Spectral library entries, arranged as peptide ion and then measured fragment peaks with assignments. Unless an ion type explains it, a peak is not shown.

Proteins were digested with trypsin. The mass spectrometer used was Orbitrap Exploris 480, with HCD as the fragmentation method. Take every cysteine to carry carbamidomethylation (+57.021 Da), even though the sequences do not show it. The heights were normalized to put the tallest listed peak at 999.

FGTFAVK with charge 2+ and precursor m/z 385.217
205.097	165	b2+
219.113	26	int FA
221.128	65	int TF-CO
246.181	114	y2+
249.123	32	int TF
288.134	72	b3-H2O+
302.676	59	y6-H2O++
306.145	71	b3+
317.218	122	y3+
320.160	82	int TFA
376.210	169	precursor-H2O++
377.182	181	int GTFA
419.228	20	int TFAV
464.286	150	y4+
506.239	35	b5-H2O+
524.249	17	b5+
548.303	30	y5-NH3+
565.334	295	y5+
604.344	276	y6-H2O+
605.307	19	b6-H2O+
622.355	999	y6+
Certainty: 0.99